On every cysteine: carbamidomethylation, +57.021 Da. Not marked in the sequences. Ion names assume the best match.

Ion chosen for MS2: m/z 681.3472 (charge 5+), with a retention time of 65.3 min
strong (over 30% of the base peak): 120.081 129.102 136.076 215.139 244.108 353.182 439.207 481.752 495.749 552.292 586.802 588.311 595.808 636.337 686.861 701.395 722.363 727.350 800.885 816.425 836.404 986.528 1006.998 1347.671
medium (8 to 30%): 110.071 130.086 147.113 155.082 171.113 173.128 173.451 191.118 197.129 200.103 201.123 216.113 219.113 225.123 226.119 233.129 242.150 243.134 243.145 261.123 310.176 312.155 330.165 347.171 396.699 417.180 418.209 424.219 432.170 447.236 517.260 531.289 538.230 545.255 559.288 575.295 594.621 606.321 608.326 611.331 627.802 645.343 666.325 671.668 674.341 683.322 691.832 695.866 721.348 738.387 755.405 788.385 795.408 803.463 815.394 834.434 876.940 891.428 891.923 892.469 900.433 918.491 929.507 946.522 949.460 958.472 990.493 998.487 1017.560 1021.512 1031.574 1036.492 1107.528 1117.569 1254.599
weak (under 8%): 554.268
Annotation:
- 147.113: y1 +K
- 310.176: y2 +Y
- 447.236: y3 +H
- 575.295: y4 +Q
- 722.363: y5 +F
- 892.469: y7 +GL
- 1021.512: y8 +E
- 1347.671: y11 +PTQ
- 674.341: y11++
- 738.387: y12++ +K
- 795.408: y13++ +N
- 876.940: y14++ +Y
- 958.472: y15++ +Y
- 1006.998: y16++ +P
- 671.668: y16+++
- 219.113: b2 +FA
- 347.171: b3 +Q
- 418.209: b4 +A
- 683.322: b7 +HGA
- 439.207: b9++ +HG
- 990.493: b10 +I
- 495.749: b10++
- 552.292: b11++ +L
- 595.808: b12++ +S
- 645.343: b13++ +V
- 695.866: b14++ +T
- 129.102: y1-H2O
- 130.086: y1-NH3
- 949.460: y15-H2O++
- 998.487: y16-NH3++
- 586.802: b12-H2O++
- 636.337: b13-H2O++
- 686.861: b14-H2O++
- 191.118: a2
- 171.113: int. GI
- 173.128: int. LS-CO
- 200.103: int. AQ
- 201.123: int. LS
- 233.129: int. PY-CO
- 243.145: int. NK
- 261.123: int. PY
- 538.230: int. PYYN
- 666.325: int. PYYNK
- 110.071: immonium H
- 120.081: immonium F
- 136.076: immonium Y
Best match: FAQAHGAHGILSVTPYYNKPTQEGLFQHYK - 99%
Modified residues: none
Bonds covered: 22 of 29
Residues whose order the peaks leave open: F1-A2, H5-A7, H8-G9, P20-Q22, G24-L25
Apparently also in the isolation window: ESILDTLNTINK (2+, m/z 680.87): b3 330.165, y7 803.463, y8 918.491, y9 1031.574

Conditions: Species in the dataset: Sulfurospirillum multivorans and Sulfurospirillum cavolei NBRC 109482. Sample details: material: cells; extract: crude extract, short SDS gel cleanup. For digestion, trypsin was used. Fragment spectra were generated by HCD and measured on Orbitrap Fusion.